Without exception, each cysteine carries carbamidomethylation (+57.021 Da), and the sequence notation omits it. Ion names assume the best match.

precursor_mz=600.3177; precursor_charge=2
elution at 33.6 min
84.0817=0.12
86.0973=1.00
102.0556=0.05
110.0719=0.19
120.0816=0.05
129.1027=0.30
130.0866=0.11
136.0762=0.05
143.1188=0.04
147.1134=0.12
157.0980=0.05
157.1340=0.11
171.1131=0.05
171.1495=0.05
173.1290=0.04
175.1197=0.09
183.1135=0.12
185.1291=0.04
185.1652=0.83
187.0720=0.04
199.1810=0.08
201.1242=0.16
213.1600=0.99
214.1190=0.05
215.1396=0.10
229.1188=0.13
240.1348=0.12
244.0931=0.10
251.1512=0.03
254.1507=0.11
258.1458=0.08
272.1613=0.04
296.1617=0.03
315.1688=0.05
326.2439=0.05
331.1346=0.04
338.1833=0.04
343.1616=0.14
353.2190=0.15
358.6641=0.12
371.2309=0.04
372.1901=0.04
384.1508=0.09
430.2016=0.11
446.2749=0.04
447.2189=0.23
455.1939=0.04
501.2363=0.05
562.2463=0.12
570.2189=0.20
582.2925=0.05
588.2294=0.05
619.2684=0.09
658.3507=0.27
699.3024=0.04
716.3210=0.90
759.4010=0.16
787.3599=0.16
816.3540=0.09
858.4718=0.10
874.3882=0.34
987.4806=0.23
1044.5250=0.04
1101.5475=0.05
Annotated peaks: 147.1134 (y1 +K); 447.2189 (y4 +NAD); 562.2463 (y5 +D); 619.2684 (y6 +G); 716.3210 (y7 +P); 358.6641 (y7++); 787.3599 (y8 +A); 874.3882 (y9 +S); 987.4806 (y10 +I); 213.1600 (b2 +VL); 326.2439 (b3 +I); 129.1027 (y1-H2O); 130.0866 (y1-NH3); 315.1688 (y3-H2O); 185.1652 (a2); 173.1290 (int(IS-CO)); 183.1135 (int(IS-H2O)); 187.0720 (int(AD)); 201.1242 (int(IS)); 254.1507 (int(ISA-H2O)); 272.1613 (int(ISA)); 384.1508 (int(PGDN)); 570.2189 (int(PGDNAD)); 84.0817 (immonium K-NH3); 86.0973 (immonium L/I)
Peptide call: VLISAPGDNADK
Estimated probability: 99%
Calculated monoisotopic mass: 1198.6194 Da
Precursor mass error: +1.2 ppm
Matched intensity: 68%
Backbone bonds with an ion: 8 of 11
From protein: Glyceraldehyde-3-phosphate dehydrogenase (Pden_4465, A1BAI5)
Location: 117-128
Protein's organism: Paracoccus denitrificans
Residues whose order the peaks leave open: V1-L2, N9-D11
Likely interfering peptide: VGGEVTPDTLGR/2 at m/z 600.81, with 157.0980 (b2); 175.1197 (y1); 214.1190 (b3); 343.1616 (b4); 446.2749 (y4); 658.3507 (y6); 759.4010 (y7); 858.4718 (y8); 1101.5475 (y11)

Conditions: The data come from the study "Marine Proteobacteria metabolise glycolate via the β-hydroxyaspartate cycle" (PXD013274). The sample originates from Paracoccus denitrificans PD1222. Mid-exponential cells in minimal medium with succinate or glycolate; SDS lysis with heat and sonication, TCEP reduction, iodoacetamide alkylation, SP3 cleanup, trypsin digestion, C18 desalting; LC-MS/MS on Q Exactive. Sample conditions: strain: PD1222; material: cells; time: mid-exponential phase; extract: SDS lysate, tryptic peptides (SP3). Digestion of the proteins employed trypsin. The spectra were recorded on Q Exactive.